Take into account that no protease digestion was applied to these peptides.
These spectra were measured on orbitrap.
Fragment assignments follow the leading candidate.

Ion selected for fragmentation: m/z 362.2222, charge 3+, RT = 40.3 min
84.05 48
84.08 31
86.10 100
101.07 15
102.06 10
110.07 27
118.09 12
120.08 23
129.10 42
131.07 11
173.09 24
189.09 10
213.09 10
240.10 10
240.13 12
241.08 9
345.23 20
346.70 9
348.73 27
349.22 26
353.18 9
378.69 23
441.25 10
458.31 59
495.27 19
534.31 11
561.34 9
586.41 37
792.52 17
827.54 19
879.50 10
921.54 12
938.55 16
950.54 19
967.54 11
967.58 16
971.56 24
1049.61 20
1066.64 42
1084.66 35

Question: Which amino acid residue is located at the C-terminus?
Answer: It is valine (V).

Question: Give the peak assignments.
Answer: 118.09 is y1, 345.23 is y3, 458.31 is y4, 586.41 is y5, 827.54 is y7, 967.58 is b8, 349.22 is y6-NH3++, 240.10 is b2-H2O, 241.08 is b2-NH3, 353.18 is b3-H2O, 879.50 is b7-NH3, 950.54 is b8-NH3, 101.07 is a1, 84.05 is imm E-H2O, 84.08 is imm K-NH3, 86.10 is imm L/I, 102.06 is imm E

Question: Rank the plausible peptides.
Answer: QELQKLRAV [0.99]

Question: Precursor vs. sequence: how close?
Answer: Expected m/z 362.2206; deviation +4.4 ppm.

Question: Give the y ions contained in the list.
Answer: y1, y3, y4, y5 and y7.

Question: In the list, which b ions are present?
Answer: b8.